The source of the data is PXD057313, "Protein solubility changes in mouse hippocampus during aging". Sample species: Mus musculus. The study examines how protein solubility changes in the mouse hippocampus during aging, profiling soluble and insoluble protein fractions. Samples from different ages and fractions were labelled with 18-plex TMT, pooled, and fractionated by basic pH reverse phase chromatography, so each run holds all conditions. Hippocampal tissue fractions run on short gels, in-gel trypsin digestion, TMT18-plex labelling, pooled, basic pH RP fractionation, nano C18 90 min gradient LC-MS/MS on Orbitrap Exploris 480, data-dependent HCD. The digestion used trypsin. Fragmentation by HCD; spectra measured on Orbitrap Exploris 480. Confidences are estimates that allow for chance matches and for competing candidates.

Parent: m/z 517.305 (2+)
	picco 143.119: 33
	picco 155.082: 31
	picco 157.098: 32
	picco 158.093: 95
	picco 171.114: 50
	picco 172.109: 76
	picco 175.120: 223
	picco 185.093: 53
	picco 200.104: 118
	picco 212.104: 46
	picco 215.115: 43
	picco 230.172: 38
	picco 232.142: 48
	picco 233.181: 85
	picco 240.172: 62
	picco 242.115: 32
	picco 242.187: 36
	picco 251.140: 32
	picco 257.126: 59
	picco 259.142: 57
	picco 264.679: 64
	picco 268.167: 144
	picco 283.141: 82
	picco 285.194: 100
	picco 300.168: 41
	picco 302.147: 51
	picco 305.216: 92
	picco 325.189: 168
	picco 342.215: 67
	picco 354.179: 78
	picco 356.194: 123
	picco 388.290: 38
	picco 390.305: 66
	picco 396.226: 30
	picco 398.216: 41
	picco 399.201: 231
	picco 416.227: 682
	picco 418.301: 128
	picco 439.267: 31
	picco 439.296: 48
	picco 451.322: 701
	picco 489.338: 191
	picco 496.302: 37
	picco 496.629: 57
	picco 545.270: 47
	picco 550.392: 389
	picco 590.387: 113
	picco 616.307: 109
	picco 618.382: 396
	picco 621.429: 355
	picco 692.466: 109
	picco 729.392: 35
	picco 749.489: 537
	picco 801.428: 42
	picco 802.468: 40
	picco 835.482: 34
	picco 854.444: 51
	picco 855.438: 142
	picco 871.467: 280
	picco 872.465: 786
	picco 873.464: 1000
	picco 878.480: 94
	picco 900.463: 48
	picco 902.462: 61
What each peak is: 175.12 (y1 +R) | 232.14 (y2 +G) | 416.23 (y4 +PS) | 545.27 (y5 +E) | 616.31 (y6 +A) | 418.30 (b1 +(tmtpro)-L) | 489.34 (b2 +A) | 618.38 (b3 +E) | 802.47 (b5 +PS) | 158.09 (y1-NH3) | 215.12 (y2-NH3) | 302.15 (y3-NH3) | 398.22 (y4-H2O) | 399.20 (y4-NH3) | 200.10 (y4-NH3^2) | 390.31 (a1) | 590.39 (a3) | 242.12 (int. PSG) | 305.22 (tag ion)
Sequence: (tmtpro)-LAEPSGR (prob. 0.98)
Mods: a TMTpro tag on the N-terminus | Monoisotopic mass: 1032.5888 Da | Intensity explained: 30% | Bonds covered: 5 of 6 | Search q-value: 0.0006 | From protein: Dapper homolog 3 (Dact3, Q0PHV7) | Residues: 389-395 | Protein's organism: Mus musculus